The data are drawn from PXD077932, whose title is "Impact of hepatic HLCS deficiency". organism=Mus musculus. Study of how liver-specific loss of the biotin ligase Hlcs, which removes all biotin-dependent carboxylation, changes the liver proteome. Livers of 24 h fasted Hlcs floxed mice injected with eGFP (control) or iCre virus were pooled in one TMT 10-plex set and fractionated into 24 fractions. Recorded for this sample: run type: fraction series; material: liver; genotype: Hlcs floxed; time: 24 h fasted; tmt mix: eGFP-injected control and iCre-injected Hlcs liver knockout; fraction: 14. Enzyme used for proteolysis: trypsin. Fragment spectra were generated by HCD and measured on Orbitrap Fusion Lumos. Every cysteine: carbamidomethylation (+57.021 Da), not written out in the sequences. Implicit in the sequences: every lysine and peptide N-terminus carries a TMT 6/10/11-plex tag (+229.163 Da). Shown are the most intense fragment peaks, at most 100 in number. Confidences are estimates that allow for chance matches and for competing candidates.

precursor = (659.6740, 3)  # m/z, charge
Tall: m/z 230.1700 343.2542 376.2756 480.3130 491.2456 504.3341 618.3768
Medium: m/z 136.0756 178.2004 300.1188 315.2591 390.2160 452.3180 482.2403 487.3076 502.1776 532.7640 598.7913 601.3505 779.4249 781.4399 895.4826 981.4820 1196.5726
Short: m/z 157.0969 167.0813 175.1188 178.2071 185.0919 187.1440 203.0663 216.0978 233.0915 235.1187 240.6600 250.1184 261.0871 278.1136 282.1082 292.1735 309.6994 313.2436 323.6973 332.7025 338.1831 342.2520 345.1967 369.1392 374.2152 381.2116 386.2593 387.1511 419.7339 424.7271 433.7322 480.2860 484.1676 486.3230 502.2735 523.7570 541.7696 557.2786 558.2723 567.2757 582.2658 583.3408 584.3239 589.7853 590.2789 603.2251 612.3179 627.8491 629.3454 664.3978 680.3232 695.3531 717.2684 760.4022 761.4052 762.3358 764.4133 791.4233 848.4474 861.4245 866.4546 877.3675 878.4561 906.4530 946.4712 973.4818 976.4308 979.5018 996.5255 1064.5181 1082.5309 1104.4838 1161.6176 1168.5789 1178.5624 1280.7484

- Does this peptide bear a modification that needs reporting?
  No, none.

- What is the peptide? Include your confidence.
    IHPSDSDTNYNQK: secure

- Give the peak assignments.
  {"y1": 376.2756, "y2": 504.3341, "y3": 618.3768, "y4": 781.4399, "y5": 895.4826, "y6": 996.5255, "b1": 343.2542, "b2": 480.3130, "b2(2+)": 240.6600, "b4": 664.3978, "b4(2+)": 332.7025, "b5": 779.4249, "b5(2+)": 390.2160, "b6": 866.4546, "b6(2+)": 433.7322, "b7": 981.4820, "b7(2+)": 491.2456, "b8": 1082.5309, "b8(2+)": 541.7696, "b9": 1196.5726, "b9(2+)": 598.7913, "b10(2+)": 680.3232, "y2-18": 486.3230, "y2-17": 487.3076, "y3-17": 601.3505, "y4-17": 764.4133, "y5-17": 878.4561, "y6-17": 979.5018, "b4-18(2+)": 323.6973, "b5-18(2+)": 381.2116, "b6-18": 848.4474, "b6-18(2+)": 424.7271, "b7-18(2+)": 482.2403, "b8-18": 1064.5181, "b8-18(2+)": 532.7640, "b9-18": 1178.5624, "b9-18(2+)": 589.7853, "b9-17(2+)": 590.2789, "a1": 315.2591, "a2": 452.3180, "a9": 1168.5789, "int PS-28": 157.0969, "int PS-18": 167.0813, "int PS": 185.0919, "int SD": 203.0663, "int TN": 216.0978, "int HP": 235.1187, "int NY-28": 250.1184, "int NY": 278.1136, "int PSD-18": 282.1082, "int PSD": 300.1188, "int PSDS": 387.1511, "int PSDSD": 502.1776, "int PSDSDT": 603.2251, "imm(Y)": 136.0756, "cleaved tag": 230.1700}

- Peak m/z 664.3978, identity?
  Assignment for m/z 664.3978: b4, i.e. the first 4 residues (IHPS), charge 1+.

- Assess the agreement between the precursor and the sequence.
  Theory gives m/z 659.6741; the error is then -0.2 ppm.

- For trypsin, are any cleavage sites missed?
  There are none.

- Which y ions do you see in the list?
  y1, y2, y3, y4, y5 and y6.